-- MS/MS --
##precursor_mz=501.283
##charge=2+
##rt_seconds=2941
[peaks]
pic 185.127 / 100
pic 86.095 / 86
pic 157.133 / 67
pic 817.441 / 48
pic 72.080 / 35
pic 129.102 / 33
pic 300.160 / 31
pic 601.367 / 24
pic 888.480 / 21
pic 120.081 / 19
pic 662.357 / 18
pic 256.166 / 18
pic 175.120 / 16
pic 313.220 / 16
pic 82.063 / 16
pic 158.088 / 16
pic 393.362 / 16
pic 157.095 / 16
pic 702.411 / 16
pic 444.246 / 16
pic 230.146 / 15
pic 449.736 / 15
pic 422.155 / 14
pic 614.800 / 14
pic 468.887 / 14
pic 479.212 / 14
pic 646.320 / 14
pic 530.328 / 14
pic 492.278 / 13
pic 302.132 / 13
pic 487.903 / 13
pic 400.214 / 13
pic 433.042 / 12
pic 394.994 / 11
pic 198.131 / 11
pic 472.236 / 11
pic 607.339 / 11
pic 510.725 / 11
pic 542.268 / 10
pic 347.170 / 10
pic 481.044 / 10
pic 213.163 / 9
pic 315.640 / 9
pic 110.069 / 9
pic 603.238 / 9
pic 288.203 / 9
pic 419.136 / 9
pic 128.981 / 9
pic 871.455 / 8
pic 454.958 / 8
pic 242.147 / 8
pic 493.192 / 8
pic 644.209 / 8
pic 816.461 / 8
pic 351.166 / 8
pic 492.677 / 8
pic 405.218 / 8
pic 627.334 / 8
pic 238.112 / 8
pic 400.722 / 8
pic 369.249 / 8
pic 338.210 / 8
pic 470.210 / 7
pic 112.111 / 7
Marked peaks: imm. L/I (86.10), a2 (157.13), y1 (175.12), b2 (185.13), y2 (288.20), b3 (300.16), TAE internal (302.13), y7-H2O(2+) (400.21), a5 (444.25), b5 (472.24), p-H2O(2+) (492.28), y4 (530.33), y5 (601.37), y6 (702.41), y7 (817.44), y8-NH3 (871.46), y8 (888.48)
Top candidate: LADTAELLR
Estimated confidence: high, 99%
Modifications: none | Cleavages seen: 7 of 8 | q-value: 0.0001 | Protein: LLM class flavin-dependent oxidoreductase (HFX_6363, I3RB74) | Protein positions: 131-139 | Measured neutral mass: 1000.551 Da | Stretches of unproven order: E6-L7

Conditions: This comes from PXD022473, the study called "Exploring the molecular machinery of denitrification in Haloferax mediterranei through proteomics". The specimen is from Haloferax mediterranei ATCC 33500. Sample details: strain: R-4 (ATCC 33500); material: membrane fraction (detergent micelles); genotype: wild type; treatment: anaerobic with 50 mM nitrate (denitrifying); time: 6 days anaerobic incubation; medium: 20% salt water with 0.5% yeast extract; extract: Triton X-100 solubilised membrane proteins; method: reversed-phase peptide LC, positive ESI QTOF, Auto MS/MS. Proteins were proteolysed with trypsin. The data were collected using CID fragmentation.